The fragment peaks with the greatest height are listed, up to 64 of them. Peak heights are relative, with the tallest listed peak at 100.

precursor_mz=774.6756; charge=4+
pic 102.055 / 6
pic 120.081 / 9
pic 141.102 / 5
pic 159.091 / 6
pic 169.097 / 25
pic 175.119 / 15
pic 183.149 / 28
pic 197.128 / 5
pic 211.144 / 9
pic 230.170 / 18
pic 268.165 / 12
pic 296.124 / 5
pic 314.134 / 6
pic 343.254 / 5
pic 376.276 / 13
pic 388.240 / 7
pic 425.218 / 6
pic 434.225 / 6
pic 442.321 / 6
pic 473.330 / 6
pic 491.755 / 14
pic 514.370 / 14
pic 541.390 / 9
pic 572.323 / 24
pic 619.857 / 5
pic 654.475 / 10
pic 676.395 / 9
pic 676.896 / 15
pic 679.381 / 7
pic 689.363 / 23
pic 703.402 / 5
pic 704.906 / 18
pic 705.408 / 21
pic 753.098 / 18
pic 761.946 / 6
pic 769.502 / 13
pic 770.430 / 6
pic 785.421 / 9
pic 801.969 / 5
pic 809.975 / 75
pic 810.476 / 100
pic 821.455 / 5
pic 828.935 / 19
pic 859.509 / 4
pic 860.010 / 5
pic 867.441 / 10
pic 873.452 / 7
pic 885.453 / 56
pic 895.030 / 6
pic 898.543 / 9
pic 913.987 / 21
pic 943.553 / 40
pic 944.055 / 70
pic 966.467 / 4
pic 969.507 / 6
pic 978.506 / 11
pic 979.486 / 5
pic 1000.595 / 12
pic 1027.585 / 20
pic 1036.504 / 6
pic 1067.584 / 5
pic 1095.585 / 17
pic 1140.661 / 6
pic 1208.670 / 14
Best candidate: (+229.16)-LVVLDEELEGISPDELK(+229.16)DELPER
Estimated confidence: 98%
PTMs: a TMT 6/10/11-plex tag on the N-terminus and a TMT 6/10/11-plex tag on K17
Calculated monoisotopic mass: 3094.6691 Da
Bonds covered: 13 of 22
Protein match: Glia maturation factor (GMFB, A0ABI7WLN9)
Taxon: Felis catus
Observed mass: 3094.673 Da
Order not fixed by the main ion series: G10-I11, P13-D14, E15-E22
Annotated peaks: y1+ at 175.119; y9++ at 679.381; y11++ at 785.421; y12++ at 828.935; y14++ at 913.987; y15++ at 978.506; y21+++ at 885.453; b1+ at 343.254; b2+ at 442.321; b3+ at 541.390; b4+ at 654.475; b5+ at 769.502; b6+ at 898.543; b7+ at 1027.585; b8+ at 1140.661; y15-H2O++ at 969.507; imm(E) at 102.055; cleaved tag at 230.170

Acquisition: Sample source (organism): Felis catus. Experimental condition: material: kidney medulla. Proteins were subjected to digestion with trypsin. The data come from Orbitrap Fusion Lumos.